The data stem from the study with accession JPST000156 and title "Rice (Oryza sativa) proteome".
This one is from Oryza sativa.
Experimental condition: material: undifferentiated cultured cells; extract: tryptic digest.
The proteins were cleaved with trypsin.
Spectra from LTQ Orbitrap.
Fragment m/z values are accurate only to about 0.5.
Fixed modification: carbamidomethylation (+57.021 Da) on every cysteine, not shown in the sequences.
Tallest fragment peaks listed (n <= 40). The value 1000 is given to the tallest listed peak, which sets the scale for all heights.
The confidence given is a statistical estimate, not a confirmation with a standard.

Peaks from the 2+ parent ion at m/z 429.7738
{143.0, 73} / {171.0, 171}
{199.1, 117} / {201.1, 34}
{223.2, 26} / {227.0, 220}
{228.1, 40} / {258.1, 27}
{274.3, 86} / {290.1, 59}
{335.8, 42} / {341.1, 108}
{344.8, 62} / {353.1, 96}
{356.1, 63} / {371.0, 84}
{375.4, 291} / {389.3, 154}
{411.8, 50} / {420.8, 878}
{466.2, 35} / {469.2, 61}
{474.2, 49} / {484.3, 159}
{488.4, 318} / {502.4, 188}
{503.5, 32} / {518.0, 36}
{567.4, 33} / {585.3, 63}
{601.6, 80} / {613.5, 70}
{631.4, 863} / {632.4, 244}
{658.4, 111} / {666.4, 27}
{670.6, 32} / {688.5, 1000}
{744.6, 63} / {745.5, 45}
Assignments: y2 +VR 274.3, y3 +T 375.4, y4 +L 488.4, y5 +L 601.6, y6 +S 688.5, y6^2 344.8, b2 +AV 171.0, b3 +S 258.1, b4 +L 371.0, b5 +L 484.3, b6 +T 585.3, b4-H2O 353.1, b5-H2O 466.2, b6-H2O 567.4, b7-H2O 666.4, a2 143.0, prec-H2O^2 420.8
Leading candidate: AVSLLTVR, 0.99
PTMs: none; Formula: C38H71N11O11; Precursor mass error: -0.5 ppm; Explained intensity: 56%; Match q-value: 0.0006; Order not fixed by the main ion series: A1-V2, V7-R8